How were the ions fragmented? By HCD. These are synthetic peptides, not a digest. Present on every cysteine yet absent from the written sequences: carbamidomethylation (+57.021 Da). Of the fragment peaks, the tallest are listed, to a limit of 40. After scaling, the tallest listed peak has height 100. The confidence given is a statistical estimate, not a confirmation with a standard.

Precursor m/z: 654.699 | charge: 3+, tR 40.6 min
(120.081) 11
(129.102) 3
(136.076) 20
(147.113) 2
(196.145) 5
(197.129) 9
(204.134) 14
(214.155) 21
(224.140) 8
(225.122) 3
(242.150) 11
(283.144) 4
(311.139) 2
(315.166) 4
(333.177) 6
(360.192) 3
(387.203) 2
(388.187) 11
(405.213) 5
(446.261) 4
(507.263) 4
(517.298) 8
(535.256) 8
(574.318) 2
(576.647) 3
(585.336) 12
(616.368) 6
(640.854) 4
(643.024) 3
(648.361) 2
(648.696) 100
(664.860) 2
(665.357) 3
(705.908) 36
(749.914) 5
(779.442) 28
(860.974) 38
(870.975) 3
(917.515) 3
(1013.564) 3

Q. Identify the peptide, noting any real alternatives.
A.
#1 QLYFLQRPSNVVAIEGK (high, 99%)

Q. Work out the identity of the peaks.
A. 120.081 (immonium F), 129.102 (y1-H2O), 136.076 (immonium Y), 147.113 (y1), 204.134 (y2), 214.155 (a2), 224.140 (b2-H2O), 225.122 (b2-NH3), 242.150 (b2), 283.144 (internal YF-CO), 311.139 (internal YF), 315.166 (y3-H2O), 333.177 (y3), 387.203 (b3-H2O), 388.187 (b3-NH3), 405.213 (b3), 446.261 (y4), 517.298 (y5), 535.256 (b4-NH3), 574.318 (y15(3+)), 585.336 (y11(2+)), 616.368 (y6), 640.854 (y12-NH3(2+)), 648.696 (precursor-H2O(3+)), 664.860 (b11-H2O(2+)), 705.908 (y13(2+)), 749.914 (b13-H2O(2+)), 779.442 (y14(2+)), 860.974 (y15(2+)), 870.975 (b15-H2O(2+)), 917.515 (y16(2+)), 1013.564 (y10)